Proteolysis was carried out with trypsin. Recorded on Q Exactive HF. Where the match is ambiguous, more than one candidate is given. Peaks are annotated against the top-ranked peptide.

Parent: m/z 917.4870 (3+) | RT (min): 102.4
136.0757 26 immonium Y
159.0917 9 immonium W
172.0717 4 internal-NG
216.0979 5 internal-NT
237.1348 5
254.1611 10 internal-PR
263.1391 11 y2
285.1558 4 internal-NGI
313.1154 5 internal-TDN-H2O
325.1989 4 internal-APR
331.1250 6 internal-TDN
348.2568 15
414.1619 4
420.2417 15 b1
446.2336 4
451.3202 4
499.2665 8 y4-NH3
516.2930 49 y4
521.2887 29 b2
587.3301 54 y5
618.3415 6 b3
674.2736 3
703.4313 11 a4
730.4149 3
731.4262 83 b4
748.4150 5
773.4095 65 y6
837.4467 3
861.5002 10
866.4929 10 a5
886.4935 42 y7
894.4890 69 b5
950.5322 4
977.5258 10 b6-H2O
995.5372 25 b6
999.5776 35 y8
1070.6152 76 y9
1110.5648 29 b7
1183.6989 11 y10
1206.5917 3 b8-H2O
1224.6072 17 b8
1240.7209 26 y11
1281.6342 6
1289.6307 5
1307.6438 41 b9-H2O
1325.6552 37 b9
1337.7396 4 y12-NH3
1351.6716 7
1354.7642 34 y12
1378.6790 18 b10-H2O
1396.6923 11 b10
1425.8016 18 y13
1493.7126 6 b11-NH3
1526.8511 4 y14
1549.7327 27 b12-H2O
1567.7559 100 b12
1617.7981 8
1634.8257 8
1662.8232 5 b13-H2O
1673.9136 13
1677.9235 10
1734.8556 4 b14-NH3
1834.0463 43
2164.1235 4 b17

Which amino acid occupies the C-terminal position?
Phenylalanine, i.e. F.

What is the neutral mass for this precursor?
2749.439 Da, i.e. (m/z − 1.00728) × 3.

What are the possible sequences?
{"[TMTpro]-DTPLYTDNTANGIALLWAPRPF": "99%"}

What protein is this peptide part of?
Pre-mRNA-processing-splicing factor 8 (Prpf8, G3V6H2), residues 390 to 411.

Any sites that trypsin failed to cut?
None were missed.